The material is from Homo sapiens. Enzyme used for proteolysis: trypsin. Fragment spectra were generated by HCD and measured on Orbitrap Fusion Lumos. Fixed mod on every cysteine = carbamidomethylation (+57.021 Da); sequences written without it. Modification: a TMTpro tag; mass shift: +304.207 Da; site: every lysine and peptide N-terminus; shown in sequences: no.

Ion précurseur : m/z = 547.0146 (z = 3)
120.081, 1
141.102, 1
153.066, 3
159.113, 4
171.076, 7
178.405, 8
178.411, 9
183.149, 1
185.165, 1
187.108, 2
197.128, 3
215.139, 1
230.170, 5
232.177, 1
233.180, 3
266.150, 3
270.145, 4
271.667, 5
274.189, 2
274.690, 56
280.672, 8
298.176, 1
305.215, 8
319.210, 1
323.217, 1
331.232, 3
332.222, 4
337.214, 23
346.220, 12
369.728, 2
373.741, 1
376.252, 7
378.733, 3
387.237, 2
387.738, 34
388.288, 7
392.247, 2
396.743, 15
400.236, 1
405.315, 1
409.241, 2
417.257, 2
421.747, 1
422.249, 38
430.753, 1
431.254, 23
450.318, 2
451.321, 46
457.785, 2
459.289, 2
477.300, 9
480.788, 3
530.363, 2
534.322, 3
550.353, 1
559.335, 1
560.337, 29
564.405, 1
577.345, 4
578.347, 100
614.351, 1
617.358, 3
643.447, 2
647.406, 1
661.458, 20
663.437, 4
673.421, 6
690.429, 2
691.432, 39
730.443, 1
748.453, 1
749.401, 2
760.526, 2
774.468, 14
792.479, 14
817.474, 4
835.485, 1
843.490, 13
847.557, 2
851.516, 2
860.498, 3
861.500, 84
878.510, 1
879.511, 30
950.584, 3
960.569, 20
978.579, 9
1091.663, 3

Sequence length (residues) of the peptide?
Length: 10 residues.

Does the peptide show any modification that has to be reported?
Modifications to report: none.

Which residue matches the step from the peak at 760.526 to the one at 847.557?
For a gap of 87.031, the match is serine (S), with residue mass 87.032.

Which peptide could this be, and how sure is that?
1. ATTITSVLPK (99%)

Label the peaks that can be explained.
159.113: int. SV-CO | 187.108: int. SV | 197.128: int. TI-H2O | 215.139: int. TI | 274.690: y(2)^2 | 305.215: tag ion | 331.232: y(3)^2 | 376.252: b(1) | 451.321: y(1) | 459.289: b(2)-H2O | 477.300: b(2) | 530.363: y(2)-H2O | 550.353: a(3) | 560.337: b(3)-H2O | 578.347: b(3) | 643.447: y(3)-H2O | 661.458: y(3) | 663.437: a(4) | 673.421: b(4)-H2O | 691.432: b(4) | 760.526: y(4) | 774.468: b(5)-H2O | 792.479: b(5) | 847.557: y(5) | 851.516: a(6) | 861.500: b(6)-H2O | 879.511: b(6) | 950.584: a(7) | 960.569: b(7)-H2O | 978.579: b(7) | 1091.663: b(8)

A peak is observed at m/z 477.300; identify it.
That's b(2) at m/z 477.300, in other words the first 2 residues (AT), charge 1+.

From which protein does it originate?
Carbamoyl-phosphate synthase [ammonia], mitochondrial (CPS1, P31327), residues 403 to 412.

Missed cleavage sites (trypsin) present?
Zero.